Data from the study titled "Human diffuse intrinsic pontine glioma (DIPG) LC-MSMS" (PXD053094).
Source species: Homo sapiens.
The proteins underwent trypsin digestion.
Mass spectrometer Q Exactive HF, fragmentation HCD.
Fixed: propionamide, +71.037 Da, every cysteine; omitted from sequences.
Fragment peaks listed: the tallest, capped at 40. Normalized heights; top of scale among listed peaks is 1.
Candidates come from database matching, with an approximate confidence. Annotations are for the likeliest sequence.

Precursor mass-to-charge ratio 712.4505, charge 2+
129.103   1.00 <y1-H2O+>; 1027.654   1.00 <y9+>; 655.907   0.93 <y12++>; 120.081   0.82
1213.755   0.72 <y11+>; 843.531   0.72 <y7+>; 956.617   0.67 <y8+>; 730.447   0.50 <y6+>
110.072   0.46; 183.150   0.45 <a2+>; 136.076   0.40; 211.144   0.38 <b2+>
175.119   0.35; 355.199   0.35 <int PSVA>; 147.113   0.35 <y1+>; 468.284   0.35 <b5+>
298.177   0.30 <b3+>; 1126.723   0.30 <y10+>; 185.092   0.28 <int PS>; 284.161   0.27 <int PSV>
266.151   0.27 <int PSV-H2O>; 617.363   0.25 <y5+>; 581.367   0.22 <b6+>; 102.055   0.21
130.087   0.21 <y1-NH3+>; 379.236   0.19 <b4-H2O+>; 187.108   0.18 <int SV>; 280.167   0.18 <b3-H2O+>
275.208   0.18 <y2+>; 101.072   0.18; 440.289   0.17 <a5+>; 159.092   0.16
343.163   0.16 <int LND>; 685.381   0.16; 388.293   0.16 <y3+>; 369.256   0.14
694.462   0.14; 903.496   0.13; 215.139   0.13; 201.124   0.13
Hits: {"LPSVALLLNDLKK": 0.99}
Mods: none | Theoretical neutral mass: 1422.8810 Da | Bonds covered: 11 of 12 | Protein: Protein ECT2 (ECT2, Q9H8V3)